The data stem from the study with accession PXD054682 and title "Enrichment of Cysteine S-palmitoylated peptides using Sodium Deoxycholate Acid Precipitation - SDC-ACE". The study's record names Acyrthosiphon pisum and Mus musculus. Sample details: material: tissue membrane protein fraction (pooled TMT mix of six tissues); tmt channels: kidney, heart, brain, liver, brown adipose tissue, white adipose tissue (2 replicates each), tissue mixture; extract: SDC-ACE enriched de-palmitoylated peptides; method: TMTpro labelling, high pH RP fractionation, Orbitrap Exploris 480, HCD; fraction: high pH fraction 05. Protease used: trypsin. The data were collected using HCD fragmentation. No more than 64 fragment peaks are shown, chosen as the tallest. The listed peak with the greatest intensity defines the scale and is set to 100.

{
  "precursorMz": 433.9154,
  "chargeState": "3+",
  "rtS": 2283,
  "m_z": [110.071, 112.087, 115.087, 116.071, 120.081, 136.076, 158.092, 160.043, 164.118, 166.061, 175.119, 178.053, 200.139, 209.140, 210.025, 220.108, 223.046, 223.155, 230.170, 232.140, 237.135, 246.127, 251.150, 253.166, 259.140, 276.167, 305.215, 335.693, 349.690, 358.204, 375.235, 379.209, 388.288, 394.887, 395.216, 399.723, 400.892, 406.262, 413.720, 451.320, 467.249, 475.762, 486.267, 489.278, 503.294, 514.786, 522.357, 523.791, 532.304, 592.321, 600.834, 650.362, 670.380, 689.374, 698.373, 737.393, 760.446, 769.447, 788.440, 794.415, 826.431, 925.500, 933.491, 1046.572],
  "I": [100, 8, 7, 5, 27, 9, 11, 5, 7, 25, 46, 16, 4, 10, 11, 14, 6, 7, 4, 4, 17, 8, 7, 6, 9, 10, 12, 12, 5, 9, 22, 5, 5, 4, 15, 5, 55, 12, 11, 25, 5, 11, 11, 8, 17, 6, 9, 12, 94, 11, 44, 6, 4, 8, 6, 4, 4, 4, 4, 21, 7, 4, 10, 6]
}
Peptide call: VHLRGSFQVTR
Confidence in the match: near certain, 99%
Other possibilities: n/a
Chemical formula: C57H94N20O15
Calculated mass: 1298.7208 Da
Precursor error: +2.8 ppm
Explained intensity: 65%
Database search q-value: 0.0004
Protein match: Peroxisomal multifunctional enzyme type 2 (Hsd17b4, P51660)
Location: 122-132
Measured neutral mass: 1298.724 Da
Order taken from the database: S6-F7
Matched peaks: 175.119 (y1); 276.167 (y2); 375.235 (y3); 503.294 (y4); 737.393 (y6); 794.415 (y7); 475.762 (y8^2); 532.304 (y9^2); 600.834 (y10^2); 400.892 (y10^3); 237.135 (b2); 925.500 (b8); 158.092 (y1-NH3); 259.140 (y2-NH3); 486.267 (y4-NH3); 933.491 (y8-NH3); 467.249 (y8-NH3^2); 1046.572 (y9-NH3); 523.791 (y9-NH3^2); 592.321 (y10-NH3^2); 209.140 (a2); 223.155 (HL-CO internal); 251.150 (HL internal); 110.071 (immonium H); 112.087 (immonium R-NH3); 120.081 (immonium F)